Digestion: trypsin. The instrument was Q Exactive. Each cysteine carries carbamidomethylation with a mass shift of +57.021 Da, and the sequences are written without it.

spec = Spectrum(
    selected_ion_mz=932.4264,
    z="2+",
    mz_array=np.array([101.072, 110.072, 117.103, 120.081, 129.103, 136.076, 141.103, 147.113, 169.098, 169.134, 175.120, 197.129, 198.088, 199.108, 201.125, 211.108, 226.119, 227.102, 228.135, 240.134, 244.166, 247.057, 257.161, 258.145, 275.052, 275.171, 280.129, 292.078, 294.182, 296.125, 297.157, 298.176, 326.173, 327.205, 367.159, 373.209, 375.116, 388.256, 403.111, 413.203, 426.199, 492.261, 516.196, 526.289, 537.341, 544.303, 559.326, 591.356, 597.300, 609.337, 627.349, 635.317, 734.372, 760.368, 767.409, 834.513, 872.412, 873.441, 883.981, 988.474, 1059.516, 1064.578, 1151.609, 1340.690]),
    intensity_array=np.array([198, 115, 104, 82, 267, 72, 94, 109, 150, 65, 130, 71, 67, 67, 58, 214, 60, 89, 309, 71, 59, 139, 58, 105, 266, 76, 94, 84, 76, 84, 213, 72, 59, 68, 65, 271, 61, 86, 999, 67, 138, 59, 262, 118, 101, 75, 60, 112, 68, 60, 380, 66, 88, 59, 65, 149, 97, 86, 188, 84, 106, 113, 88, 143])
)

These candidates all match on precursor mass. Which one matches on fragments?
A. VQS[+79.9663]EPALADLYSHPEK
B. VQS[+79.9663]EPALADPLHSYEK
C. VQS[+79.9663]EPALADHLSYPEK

A, sequence VQS[+79.9663]EPALADLYSHPEK. Matches among the b and y ions: 9 for A, 6 for B and 7 for C.

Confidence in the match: confident
Marked peaks: 101.072 is Q immonium, 110.072 is H immonium, 129.103 is y1-18, 136.076 is Y immonium, 147.113 is y1, 211.108 is b2-17, 228.135 is b2, 258.145 is y2-18, 297.157 is b3-98, 373.209 is y3, 426.199 is b4-98, 492.261 is y4-18, 597.300 is y5, 760.368 is y6, 873.441 is y7, 988.474 is y8, 1059.516 is y9, 1340.690 is y12